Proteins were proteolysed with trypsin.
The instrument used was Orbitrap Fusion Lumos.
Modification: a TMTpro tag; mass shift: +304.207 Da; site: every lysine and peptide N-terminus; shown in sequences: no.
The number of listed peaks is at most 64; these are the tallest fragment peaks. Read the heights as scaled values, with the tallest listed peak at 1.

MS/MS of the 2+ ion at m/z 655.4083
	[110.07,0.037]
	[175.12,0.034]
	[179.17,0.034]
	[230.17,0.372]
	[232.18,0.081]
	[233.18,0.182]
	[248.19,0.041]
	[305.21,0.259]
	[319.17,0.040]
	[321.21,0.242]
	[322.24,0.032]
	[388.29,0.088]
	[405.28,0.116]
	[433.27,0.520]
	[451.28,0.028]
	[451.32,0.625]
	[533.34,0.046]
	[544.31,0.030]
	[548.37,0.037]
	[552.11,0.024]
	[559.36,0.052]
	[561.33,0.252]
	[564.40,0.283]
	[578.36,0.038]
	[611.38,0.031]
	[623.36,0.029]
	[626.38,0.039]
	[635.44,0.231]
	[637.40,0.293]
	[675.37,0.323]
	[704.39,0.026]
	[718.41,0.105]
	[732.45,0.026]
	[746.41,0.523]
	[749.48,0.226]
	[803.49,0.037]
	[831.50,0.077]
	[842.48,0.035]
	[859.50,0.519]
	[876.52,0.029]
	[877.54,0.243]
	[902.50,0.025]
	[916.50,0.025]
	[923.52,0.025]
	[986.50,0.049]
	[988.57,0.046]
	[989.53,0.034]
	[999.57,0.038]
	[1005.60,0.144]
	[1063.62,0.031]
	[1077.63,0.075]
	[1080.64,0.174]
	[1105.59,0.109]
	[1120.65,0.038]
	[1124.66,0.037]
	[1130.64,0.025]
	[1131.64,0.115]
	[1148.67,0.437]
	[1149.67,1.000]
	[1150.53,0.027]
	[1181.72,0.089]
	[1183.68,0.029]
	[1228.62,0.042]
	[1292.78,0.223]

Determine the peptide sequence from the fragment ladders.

Precursor m/z 655.4083, charge 2+, neutral mass 1308.802 Da.

The y series goes from the C-terminus, and its starting value is water plus a proton (19.018):
y1 451.32: +432.30 = K(+304.21)
y2 564.40: +113.08 = L/I
y3 635.44: +71.04 = A
y4 749.48: +114.04 = N
y5 877.54: +128.06 = Q
Last y ion to MH+: 432.27 = a mass that would fit Q, or A + G, after taking off the terminal +304.21

b ions, from the N-terminus, starting at a proton (1.007):
b? 433.27: +432.26 = a mass that would fit Q, or A + G, after taking off the terminal +304.21
b? 561.33: +128.06 = Q
b? 675.37: +114.04 = N
b? 746.41: +71.04 = A
b? 859.50: +113.09 = L/I
From: last b ion; to: whole peptide (MH+ - H2O); difference: 432.30 = K(+304.21)

These steps get as far as <432.26>QNALK, leaving the gaps open. Mass does not tell L from I, so L stands for either.

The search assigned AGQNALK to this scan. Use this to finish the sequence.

432.26: (tmtpro)-AG, 432.266 by calculation
Peptide mass: 1308.801 Da (calculated).

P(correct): 98%
Annotated peaks:
* 451.32 = y1
* 746.41 = b5
* 433.27 = b2
* 859.50 = b6
* 675.37 = b4
* 564.40 = y2
* 305.21 = whole tag
* 561.33 = b3
* 877.54 = y5
* 635.44 = y3
* 749.48 = y4
* 405.28 = a2
* 718.41 = a5
* 831.50 = a6
* 533.34 = a3
* 544.31 = b3-NH3
* 732.45 = y4-NH3